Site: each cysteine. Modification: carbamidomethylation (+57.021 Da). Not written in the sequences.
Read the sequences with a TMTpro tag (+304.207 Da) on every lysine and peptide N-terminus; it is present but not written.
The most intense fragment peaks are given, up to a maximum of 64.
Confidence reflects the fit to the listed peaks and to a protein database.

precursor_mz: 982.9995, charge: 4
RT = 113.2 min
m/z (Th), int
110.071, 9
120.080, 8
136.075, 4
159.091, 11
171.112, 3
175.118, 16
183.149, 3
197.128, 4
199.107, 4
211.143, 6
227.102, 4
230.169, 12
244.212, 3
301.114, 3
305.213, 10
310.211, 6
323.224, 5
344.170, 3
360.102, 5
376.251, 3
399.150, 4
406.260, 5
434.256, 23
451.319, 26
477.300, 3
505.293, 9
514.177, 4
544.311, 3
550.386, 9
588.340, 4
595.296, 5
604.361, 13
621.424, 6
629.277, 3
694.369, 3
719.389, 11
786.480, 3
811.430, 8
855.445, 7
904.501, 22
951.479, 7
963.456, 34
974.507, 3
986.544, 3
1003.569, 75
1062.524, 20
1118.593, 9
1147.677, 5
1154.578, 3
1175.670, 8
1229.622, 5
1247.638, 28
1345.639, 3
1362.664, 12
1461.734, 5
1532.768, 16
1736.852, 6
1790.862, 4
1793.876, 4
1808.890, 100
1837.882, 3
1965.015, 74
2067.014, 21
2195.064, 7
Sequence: LRPDELFPYGESWGDQLLPEGDDESSAAVK
Estimated probability: 90%
Also possible: n/a
PTMs: only the fixed ones | Calculated mass: 3927.9664 Da | Precursor error: +0.6 ppm | Matched intensity: 18% | Bond coverage: 9 of 29 | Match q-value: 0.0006 | Neutral mass: 3927.969 Da | Peptide ends: one end was not made by the enzyme
Interpreted peaks:
y1 451.319
b15 2067.014
immonium W 159.091
whole tag 305.213
y2 550.386
b11²⁺ 811.430
b7 1175.670
immonium F 120.080
b16 2195.064
y3 621.424
a7 1147.677
b7²⁺ 588.340
immonium Y 136.075
b4 786.480
b17²⁺ 1154.578

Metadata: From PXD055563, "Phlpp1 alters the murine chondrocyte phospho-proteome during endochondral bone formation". The sample material stems from Mus musculus. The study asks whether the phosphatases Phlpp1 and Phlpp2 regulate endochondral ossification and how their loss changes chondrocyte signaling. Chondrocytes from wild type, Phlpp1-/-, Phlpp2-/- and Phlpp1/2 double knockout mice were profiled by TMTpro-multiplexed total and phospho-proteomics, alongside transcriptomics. Sample details: material: chondrocytes; extract: total protein (unenriched); fraction: 12. Peptides were generated by digestion with trypsin. Tandem mass spectra were obtained on Orbitrap Fusion Lumos.